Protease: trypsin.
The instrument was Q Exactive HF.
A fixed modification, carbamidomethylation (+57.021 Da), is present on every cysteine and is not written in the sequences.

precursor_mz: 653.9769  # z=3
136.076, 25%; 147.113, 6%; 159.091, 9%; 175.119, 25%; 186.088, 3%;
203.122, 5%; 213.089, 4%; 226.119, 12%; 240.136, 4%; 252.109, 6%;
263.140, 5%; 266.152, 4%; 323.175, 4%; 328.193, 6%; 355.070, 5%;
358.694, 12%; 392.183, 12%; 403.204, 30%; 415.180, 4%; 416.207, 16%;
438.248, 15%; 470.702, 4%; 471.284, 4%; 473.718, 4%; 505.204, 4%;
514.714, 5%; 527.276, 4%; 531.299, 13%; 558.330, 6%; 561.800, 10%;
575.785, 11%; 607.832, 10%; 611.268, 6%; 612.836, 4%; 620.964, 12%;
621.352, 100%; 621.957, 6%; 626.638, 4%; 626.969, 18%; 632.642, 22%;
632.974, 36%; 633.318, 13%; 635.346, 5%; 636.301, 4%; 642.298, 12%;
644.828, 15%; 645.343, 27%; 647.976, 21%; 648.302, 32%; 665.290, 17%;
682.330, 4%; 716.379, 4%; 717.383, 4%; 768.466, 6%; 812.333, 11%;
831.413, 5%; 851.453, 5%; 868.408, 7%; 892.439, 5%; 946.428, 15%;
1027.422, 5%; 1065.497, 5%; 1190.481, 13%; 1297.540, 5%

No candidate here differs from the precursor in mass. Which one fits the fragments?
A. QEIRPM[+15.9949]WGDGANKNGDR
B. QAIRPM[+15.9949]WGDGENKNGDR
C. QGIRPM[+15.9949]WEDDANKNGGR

QGIRPM[+15.9949]WEDDANKNGGR, labeled C.

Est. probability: 99%
Interpreted peaks: 175.119 y1, 403.204 y4, 531.299 y5, 266.152 y5++, 645.343 y6, 323.175 y6++, 716.379 y7, 358.694 y7++, 831.413 y8, 416.207 y8++, 946.428 y9, 473.718 y9++, 186.088 b2, 438.248 b4-NH3, 682.330 b6-NH3, 868.408 b7-NH3, 632.642 p-CH4SO+++, 647.976 p-H2O+++, 648.302 p-NH3+++, 159.091 W immonium, 632.974 p-CH4SO+++ isotope